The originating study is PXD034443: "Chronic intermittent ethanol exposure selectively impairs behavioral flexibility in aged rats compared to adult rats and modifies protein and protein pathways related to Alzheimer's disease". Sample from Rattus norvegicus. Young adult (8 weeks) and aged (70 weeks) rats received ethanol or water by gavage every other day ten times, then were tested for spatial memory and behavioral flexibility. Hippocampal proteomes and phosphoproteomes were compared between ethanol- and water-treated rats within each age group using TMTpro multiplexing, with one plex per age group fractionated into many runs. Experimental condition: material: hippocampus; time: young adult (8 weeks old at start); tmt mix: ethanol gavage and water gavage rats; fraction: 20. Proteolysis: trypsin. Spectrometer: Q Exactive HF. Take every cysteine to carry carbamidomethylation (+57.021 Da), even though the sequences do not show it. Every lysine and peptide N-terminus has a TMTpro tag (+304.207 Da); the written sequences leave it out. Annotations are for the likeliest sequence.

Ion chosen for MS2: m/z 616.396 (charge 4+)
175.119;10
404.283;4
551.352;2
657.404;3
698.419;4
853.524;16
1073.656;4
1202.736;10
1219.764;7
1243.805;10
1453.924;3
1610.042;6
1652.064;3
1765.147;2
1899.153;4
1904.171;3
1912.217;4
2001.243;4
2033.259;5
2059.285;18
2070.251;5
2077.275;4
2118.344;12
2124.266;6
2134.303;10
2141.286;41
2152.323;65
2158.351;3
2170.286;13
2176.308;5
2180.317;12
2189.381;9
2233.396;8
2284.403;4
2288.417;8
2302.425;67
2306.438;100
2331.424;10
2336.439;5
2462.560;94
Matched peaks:
ion	m/z
precursor+	2462.560
y16+	2059.285
y9+	853.524
b14+	2118.344
y12-NH3+	1202.736
y1+	175.119
b5+	1243.805
b15+	2189.381
y12+	1219.764
b8+	1610.042
y15+	1912.217
b3+	698.419
b1+	404.283
y7+	657.404
y13+	1652.064
b2+	551.352
y14+	1765.147
What it could be:
- VFFLKPLRPVALAGAVR (confidence 0.99)
Mods: only the fixed ones | Chemical formula: C106[13C]14H198N26[15N]4O24 | From protein: Hyaluronan and proteoglycan link protein 4 (Hapln4, A0ABK0LGA2) | Organism: Rattus norvegicus | Order taken from the database: P6-R8, P9-V10, A11-G14